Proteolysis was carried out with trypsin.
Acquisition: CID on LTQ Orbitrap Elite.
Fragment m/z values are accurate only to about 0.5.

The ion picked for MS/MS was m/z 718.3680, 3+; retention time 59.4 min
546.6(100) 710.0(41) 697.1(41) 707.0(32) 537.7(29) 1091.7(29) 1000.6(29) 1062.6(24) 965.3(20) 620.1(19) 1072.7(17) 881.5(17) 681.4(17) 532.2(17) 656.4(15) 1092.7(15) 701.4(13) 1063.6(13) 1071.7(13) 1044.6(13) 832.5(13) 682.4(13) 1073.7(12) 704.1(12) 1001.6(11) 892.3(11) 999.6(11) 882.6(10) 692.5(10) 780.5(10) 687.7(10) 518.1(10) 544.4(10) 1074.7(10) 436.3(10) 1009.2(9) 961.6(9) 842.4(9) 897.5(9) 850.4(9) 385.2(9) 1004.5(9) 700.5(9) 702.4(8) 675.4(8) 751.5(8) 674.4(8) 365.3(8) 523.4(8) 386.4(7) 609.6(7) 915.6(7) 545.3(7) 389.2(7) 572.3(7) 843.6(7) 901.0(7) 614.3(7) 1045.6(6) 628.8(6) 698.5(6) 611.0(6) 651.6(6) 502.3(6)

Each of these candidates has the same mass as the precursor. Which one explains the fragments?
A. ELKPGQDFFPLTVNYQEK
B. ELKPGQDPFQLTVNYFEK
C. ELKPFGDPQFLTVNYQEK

It is A, ELKPGQDFFPLTVNYQEK.

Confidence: fairly confident
Labelled peaks: {"546.6": "y9 2+", "1091.7": "y9", "1062.6": "b9", "620.1": "y10 2+", "881.5": "y7", "681.4": "y5", "532.2": "b9 2+", "1092.7": "y9 iso1", "1063.6": "b9 iso1", "892.3": "y15 2+", "882.6": "y7 iso1", "780.5": "y6", "687.7": "b12 2+", "897.5": "b8-H2O", "915.6": "b8", "611.0": "y10-H2O 2+"}